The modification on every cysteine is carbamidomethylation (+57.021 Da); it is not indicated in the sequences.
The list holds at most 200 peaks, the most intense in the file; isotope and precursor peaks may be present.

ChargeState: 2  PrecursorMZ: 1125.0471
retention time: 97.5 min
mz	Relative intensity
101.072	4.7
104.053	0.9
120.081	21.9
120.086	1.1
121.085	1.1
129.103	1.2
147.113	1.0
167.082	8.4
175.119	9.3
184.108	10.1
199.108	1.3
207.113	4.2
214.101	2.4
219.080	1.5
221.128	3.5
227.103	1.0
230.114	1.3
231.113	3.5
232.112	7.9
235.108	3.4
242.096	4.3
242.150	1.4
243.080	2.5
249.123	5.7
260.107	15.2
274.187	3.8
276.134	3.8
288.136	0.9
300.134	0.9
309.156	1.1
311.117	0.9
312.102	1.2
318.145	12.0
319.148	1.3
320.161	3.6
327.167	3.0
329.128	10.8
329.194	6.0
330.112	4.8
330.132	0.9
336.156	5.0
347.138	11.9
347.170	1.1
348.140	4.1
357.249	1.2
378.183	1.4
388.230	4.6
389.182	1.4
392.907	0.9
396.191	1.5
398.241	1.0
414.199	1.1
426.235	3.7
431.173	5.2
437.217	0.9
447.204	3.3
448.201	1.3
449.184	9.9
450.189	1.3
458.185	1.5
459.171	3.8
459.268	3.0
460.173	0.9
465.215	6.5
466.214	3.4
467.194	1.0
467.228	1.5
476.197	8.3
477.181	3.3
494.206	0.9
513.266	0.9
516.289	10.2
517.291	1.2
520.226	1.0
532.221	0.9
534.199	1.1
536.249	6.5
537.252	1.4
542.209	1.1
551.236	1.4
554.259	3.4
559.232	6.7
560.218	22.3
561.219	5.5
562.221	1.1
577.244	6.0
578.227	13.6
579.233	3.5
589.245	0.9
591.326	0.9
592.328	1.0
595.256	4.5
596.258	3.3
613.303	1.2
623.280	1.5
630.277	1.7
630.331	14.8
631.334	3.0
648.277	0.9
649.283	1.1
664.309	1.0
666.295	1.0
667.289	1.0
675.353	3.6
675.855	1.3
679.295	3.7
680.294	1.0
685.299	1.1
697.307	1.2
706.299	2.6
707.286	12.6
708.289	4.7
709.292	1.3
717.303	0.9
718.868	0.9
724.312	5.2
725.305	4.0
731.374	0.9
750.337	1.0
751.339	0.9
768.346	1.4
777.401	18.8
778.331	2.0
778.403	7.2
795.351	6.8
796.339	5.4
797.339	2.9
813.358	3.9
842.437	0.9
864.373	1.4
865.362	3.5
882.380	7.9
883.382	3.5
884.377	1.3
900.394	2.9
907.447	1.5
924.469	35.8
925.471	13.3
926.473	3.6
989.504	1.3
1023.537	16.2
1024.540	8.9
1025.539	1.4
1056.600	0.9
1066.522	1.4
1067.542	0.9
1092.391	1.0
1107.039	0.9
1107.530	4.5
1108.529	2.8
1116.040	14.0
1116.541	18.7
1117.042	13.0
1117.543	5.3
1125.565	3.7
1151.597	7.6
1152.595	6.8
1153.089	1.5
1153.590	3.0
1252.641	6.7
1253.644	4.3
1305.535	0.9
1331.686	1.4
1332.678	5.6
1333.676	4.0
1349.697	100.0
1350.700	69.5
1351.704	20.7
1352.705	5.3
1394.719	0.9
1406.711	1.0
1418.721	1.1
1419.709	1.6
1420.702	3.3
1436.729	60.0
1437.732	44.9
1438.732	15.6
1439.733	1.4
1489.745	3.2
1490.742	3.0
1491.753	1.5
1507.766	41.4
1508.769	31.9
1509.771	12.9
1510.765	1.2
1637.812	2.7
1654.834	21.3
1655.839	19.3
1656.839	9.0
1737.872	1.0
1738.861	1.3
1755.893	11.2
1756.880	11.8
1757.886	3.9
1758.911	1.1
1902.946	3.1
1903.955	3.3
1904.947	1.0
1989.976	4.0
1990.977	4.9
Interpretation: QMSFTFASPTQVFFNGANVR 99%
Chemical formula: C102H149N27O29S
Error: +2.7 ppm
Protein match: ATP synthase F(1) complex subunit delta, mitochondrial (ATP5F1D, P30049)
Residues whose order the peaks leave open: Q1-M2
Fragment annotation: y12 at 1349.697, y12 M+1 at 1350.700, y13 at 1436.729, y13 M+1 at 1437.732, y14 at 1507.766, y8 at 924.469, y14 M+1 at 1508.769, Imm-F at 120.081, y15 at 1654.834, y12 M+2 at 1351.704, y15 M+1 at 1655.839, y7 at 777.401, parent-H2O^2 M+1 at 1116.541, y9 at 1023.537, y13 M+2 at 1438.732, b2 at 260.107, y6 at 630.331, parent-H2O^2 at 1116.040, b5-NH3 at 578.227, y8 M+1 at 925.471, parent-H2O^2 M+2 at 1117.042, y14 M+2 at 1509.771, int SFT-H2O at 318.145, b3 at 347.138, y16 at 1755.893, b3-H2O at 329.128, y5 at 516.289, y1 at 175.119, y15 M+2 at 1656.839, y9 M+1 at 1024.540, b4-H2O at 476.197, a2 at 232.112, b8-H2O at 882.380, y10 at 1151.597, y7 M+1 at 778.403, b7-H2O at 795.351, y10 M+1 at 1152.595, y11 at 1252.641, b5-H2O at 577.244, int FT at 249.123, y12-NH3 at 1332.678, b7-NH3 at 796.339, parent-H2O^2 M+3 at 1117.543, y12 M+3 at 1352.705, b6-H2O at 724.312, int SFT at 336.156, y18 M+1 at 1990.977, b3-NH3 at 330.112, a1 at 101.072, y3 at 388.230, b5 at 595.256, b2-H2O at 242.096, y11 M+1 at 1253.644, int SF-CO at 207.113, b3 M+1 at 348.140, y12-NH3 M+1 at 1333.676, y18 at 1989.976, b7 at 813.358, y2 at 274.187, int PTQV at 426.235, int TFA at 320.161, y8 M+2 at 926.473, y12^2 at 675.353, b8-H2O M+1 at 883.382, int FT-H2O at 231.113, b5-NH3 M+1 at 579.233, int FT-CO at 221.128, a4 at 466.214, int SF at 235.108, b4-NH3 at 477.181, y17 M+1 at 1903.955, b5 M+1 at 596.258, y14-H2O at 1489.745, y17 at 1902.946, y6 M+1 at 631.334, y4 at 459.268, y14-H2O M+1 at 1490.742, int PTQ at 327.167, y10 M+2 at 1153.590, b8 at 900.394, b7-NH3 M+1 at 797.339, y15-NH3 at 1637.812, b2-NH3 at 243.080, y13-NH3 at 1419.709, y14-H2O M+2 at 1491.753, int MS at 219.080, int FTF at 396.191, y8-NH3 at 907.447, int FTFA at 467.228, int FTF-H2O at 378.183, y13 M+3 at 1439.733, y9 M+2 at 1025.539, y12-H2O at 1331.686, int SFT-H2O M+1 at 319.148, y12^2 M+1 at 675.855, int PT at 199.108, y16-NH3 at 1738.861, int TQ at 230.114, y6-NH3 at 613.303, y14 M+3 at 1510.765, y5 M+1 at 517.291, int PTQ-H2O at 309.156, int SPTQ at 414.199, Imm-F M+1 at 121.085, y13-H2O at 1418.721, int MSFT at 467.194, y16-H2O at 1737.872, y17 M+2 at 1904.947, b4 at 494.206, Imm-M at 104.053, b3-H2O M+1 at 330.132, y13^2 at 718.868

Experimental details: Sampled organism(s): Homo sapiens. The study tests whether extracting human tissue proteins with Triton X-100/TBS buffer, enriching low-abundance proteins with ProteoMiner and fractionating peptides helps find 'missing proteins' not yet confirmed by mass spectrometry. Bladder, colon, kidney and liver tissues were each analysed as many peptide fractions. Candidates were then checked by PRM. The sample: material: kidney tissue; method: LC-MS/MS, Q Exactive HF. Frag. method: HCD.